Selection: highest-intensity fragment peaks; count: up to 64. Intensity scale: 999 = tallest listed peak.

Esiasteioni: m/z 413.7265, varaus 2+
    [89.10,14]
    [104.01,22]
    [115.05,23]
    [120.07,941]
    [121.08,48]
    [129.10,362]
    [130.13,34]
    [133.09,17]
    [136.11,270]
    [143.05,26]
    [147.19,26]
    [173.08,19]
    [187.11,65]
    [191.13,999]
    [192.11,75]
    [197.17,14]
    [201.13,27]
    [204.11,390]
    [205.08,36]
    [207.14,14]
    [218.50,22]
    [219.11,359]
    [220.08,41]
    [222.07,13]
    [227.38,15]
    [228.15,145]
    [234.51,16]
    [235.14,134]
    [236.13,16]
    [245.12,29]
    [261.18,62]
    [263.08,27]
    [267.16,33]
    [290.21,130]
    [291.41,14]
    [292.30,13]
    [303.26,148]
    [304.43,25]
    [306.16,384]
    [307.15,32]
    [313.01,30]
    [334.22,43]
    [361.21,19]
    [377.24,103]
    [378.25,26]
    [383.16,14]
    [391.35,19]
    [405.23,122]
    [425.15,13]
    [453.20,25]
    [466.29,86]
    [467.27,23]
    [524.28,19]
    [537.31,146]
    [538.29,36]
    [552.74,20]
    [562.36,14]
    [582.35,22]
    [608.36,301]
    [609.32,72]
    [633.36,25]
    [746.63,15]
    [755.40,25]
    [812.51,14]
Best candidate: AFAAYVKG 99%
Mods: none
Formula: C40H59N9O10
Theoretical neutral mass: 825.4385 Da
Explained intensity: 64%
Cleavages seen: 6 of 7
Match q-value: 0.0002
From protein: Hemerythrin-like metal-binding protein (Ccel_0173, B8I4K7)
Location: 125-132
Organism: Ruminiclostridium cellulolyticum
Interpreted peaks: 120.07 immonium F | 136.11 immonium Y | 187.11 y2-NH3 | 191.13 a2 | 201.13 b2-H2O | 204.11 y2 | 219.11 b2 | 290.21 b3 | 303.26 y3 | 361.21 b4 | 466.29 y4 | 467.27 y4+i | 524.28 b5 | 537.31 y5 | 538.29 y5+i | 608.36 y6 | 609.32 y6+i | 755.40 y7

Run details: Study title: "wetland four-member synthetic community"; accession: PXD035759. The sample: organism: Ruminiclostridium cellulolyticum + Desulfovibrio vulgaris + Methanospirillum hungatei + Methanosaeta concilii; strain: H10 + Hildenborough + JF-1 + GP6; material: cells (quad-culture cell pellet); medium: modified VM medium with 10 g/L cellulose. Protein digestion was performed with trypsin. Acquisition details: instrument LTQ Orbitrap Elite, fragmentation HCD. Fragments were measured at unit resolution, so match them within 0.5 m/z.